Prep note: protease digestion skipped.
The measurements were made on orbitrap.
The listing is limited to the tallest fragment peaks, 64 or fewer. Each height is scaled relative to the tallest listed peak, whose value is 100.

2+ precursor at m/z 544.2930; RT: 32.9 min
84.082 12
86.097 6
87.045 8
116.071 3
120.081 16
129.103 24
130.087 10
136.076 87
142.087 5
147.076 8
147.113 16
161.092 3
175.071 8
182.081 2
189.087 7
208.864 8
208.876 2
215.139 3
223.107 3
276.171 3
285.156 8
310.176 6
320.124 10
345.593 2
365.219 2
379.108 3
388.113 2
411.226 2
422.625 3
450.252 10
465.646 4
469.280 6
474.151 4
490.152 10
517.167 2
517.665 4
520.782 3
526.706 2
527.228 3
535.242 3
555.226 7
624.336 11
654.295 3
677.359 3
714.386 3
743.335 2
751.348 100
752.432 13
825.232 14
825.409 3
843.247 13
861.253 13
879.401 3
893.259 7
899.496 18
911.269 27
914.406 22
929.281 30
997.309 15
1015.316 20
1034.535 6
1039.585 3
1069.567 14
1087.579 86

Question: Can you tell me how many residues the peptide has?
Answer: A total of 9 residues.

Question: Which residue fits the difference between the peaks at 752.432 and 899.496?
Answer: That is a gap of 147.064, so it matches phenylalanine (F) (residue mass 147.068).

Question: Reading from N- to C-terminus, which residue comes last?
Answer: K (lysine).

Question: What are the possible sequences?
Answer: STFKNVTYK
Est. probability: 99%
Competing matches: n/a

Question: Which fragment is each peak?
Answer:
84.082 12 immonium K-NH3
86.097 6 unknown
87.045 8 unknown
116.071 3 unknown
120.081 16 immonium F
129.103 24 y1-H2O
130.087 10 y1-NH3
136.076 87 immonium Y
142.087 5 unknown
147.076 8 unknown
147.113 16 y1
161.092 3 a2
175.071 8 unknown
182.081 2 unknown
189.087 7 b2
208.864 8 unknown
208.876 2 unknown
215.139 3 unknown
223.107 3 unknown
276.171 3 unknown
285.156 8 unknown
310.176 6 y2
320.124 10 unknown
345.593 2 unknown
365.219 2 unknown
379.108 3 unknown
388.113 2 unknown
411.226 2 y3
422.625 3 unknown
450.252 10 y7^2
465.646 4 unknown
469.280 6 unknown
474.151 4 unknown
490.152 10 unknown
517.167 2 unknown
517.665 4 unknown
520.782 3 unknown
526.706 2 unknown
527.228 3 unknown
535.242 3 unknown
555.226 7 unknown
624.336 11 y5
654.295 3 unknown
677.359 3 b6
714.386 3 unknown
743.335 2 unknown
751.348 100 unknown
752.432 13 y6
825.232 14 unknown
825.409 3 unknown
843.247 13 unknown
861.253 13 unknown
879.401 3 unknown
893.259 7 unknown
899.496 18 y7
911.269 27 unknown
914.406 22 unknown
929.281 30 unknown
997.309 15 unknown
1015.316 20 unknown
1034.535 6 unknown
1039.585 3 unknown
1069.567 14 unknown
1087.579 86 precursor